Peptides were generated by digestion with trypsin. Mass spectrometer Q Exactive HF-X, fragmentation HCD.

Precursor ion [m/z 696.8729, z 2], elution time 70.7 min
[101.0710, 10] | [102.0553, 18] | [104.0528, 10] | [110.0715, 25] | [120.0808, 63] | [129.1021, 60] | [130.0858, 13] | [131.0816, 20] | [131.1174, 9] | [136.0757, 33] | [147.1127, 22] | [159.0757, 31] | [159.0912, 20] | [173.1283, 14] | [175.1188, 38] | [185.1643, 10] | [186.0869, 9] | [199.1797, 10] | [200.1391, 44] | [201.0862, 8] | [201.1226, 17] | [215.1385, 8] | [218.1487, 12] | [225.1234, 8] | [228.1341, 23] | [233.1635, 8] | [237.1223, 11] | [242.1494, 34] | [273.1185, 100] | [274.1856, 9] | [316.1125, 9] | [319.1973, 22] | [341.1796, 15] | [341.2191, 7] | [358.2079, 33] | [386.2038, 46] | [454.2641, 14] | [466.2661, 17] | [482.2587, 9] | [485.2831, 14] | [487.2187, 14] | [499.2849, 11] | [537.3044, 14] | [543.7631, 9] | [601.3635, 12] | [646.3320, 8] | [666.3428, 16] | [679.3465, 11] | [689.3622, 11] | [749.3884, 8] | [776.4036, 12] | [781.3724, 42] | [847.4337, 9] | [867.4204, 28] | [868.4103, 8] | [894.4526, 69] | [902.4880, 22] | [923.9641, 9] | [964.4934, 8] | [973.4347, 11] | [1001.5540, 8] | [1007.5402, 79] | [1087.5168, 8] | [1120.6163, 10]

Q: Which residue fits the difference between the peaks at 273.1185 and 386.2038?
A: The gap comes to 113.0853. The residue that fits is leucine or isoleucine (L/I), residue mass 113.0841.

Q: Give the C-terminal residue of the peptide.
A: Lysine, K.

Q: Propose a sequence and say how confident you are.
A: SANILLDEAFTAK
Confidence: high, 99%
Also possible: none

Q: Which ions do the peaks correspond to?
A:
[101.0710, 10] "?" | [102.0553, 18] "Imm-E" | [104.0528, 10] "?" | [110.0715, 25] "?" | [120.0808, 63] "Imm-F" | [129.1021, 60] "y1-H2O+" | [130.0858, 13] "y1-NH3+" | [131.0816, 20] "a2+" | [131.1174, 9] "?" | [136.0757, 33] "?" | [147.1127, 22] "y1+" | [159.0757, 31] "b2+" | [159.0912, 20] "?" | [173.1283, 14] "?" | [175.1188, 38] "?" | [185.1643, 10] "?" | [186.0869, 9] "internal AN" | [199.1797, 10] "?" | [200.1391, 44] "y2-H2O+" | [201.0862, 8] "internal EA" | [201.1226, 17] "y2-NH3+" | [215.1385, 8] "?" | [218.1487, 12] "y2+" | [225.1234, 8] "?" | [228.1341, 23] "internal NI" | [233.1635, 8] "?" | [237.1223, 11] "?" | [242.1494, 34] "?" | [273.1185, 100] "b3+" | [274.1856, 9] "?" | [316.1125, 9] "internal DEA" | [319.1973, 22] "y3+" | [341.1796, 15] "?" | [341.2191, 7] "internal NIL" | [358.2079, 33] "a4+" | [386.2038, 46] "b4+" | [454.2641, 14] "?" | [466.2661, 17] "y4+" | [482.2587, 9] "b5-NH3+" | [485.2831, 14] "?" | [487.2187, 14] "?" | [499.2849, 11] "b5+" | [537.3044, 14] "y5+" | [543.7631, 9] "?" | [601.3635, 12] "?" | [646.3320, 8] "?" | [666.3428, 16] "y6+" | [679.3465, 11] "?" | [689.3622, 11] "?" | [749.3884, 8] "?" | [776.4036, 12] "?" | [781.3724, 42] "y7+" | [847.4337, 9] "?" | [867.4204, 28] "?" | [868.4103, 8] "?" | [894.4526, 69] "y8+" | [902.4880, 22] "?" | [923.9641, 9] "?" | [964.4934, 8] "?" | [973.4347, 11] "?" | [1001.5540, 8] "?" | [1007.5402, 79] "y9+" | [1087.5168, 8] "?" | [1120.6163, 10] "y10+"

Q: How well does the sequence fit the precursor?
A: The m/z calculates to 696.8721, so the error is +1.1 ppm.